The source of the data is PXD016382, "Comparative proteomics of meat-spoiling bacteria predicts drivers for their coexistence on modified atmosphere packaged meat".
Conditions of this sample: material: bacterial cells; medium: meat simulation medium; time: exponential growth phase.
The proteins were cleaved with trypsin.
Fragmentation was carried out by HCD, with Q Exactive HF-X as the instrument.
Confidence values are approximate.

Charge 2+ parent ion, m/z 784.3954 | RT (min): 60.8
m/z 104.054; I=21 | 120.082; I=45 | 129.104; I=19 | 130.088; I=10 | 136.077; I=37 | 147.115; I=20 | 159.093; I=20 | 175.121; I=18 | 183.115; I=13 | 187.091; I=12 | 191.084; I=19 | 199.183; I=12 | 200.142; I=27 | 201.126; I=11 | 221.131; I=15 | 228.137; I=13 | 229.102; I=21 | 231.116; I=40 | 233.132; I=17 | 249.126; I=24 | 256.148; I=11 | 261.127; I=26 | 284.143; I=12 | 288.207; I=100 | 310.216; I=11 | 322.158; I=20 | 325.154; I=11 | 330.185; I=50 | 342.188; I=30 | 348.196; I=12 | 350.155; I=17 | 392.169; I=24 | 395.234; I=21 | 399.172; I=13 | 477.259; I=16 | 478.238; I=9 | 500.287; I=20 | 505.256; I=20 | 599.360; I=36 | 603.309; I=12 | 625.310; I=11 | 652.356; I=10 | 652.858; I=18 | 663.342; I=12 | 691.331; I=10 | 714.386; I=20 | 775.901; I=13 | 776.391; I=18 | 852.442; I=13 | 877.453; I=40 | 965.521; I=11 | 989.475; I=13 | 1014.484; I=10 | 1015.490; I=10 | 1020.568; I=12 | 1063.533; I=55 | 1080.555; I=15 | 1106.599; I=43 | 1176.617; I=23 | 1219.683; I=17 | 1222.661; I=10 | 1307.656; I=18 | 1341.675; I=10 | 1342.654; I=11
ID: YPMLWYDVPDIR, 99%
PTMs: none
Formula: C75H106N16O19S
Theoretical neutral mass: 1566.7541 Da
Error: +14.1 ppm
Explained intensity: 43%
Backbone bonds with an ion: 9 of 11
Measured neutral mass: 1566.776 Da
Residues whose order the peaks leave open: Y1-P2, P9-D10
Labelled peaks: 104.05 -> immonium M, 136.08 -> immonium Y, 159.09 -> immonium W, 175.12 -> y1, 233.13 -> a2, 261.13 -> b2, 288.21 -> y2, 342.19 -> int PML, 392.17 -> b3, 477.26 -> a4, 500.29 -> y4, 505.26 -> b4, 599.36 -> y5, 663.34 -> a5, 691.33 -> b5, 714.39 -> y6, 877.45 -> y7, 1063.53 -> y8, 1176.62 -> y9, 1307.66 -> y10
Probably co-isolated: QVNFDLVQFAMEK, 2+, precursor 784.91. Ions: 147.12 -> y1, 228.14 -> b2, 478.24 -> y4, 625.31 -> y5, 852.44 -> y7, 965.52 -> y8, 1080.56 -> y9, 1341.68 -> y11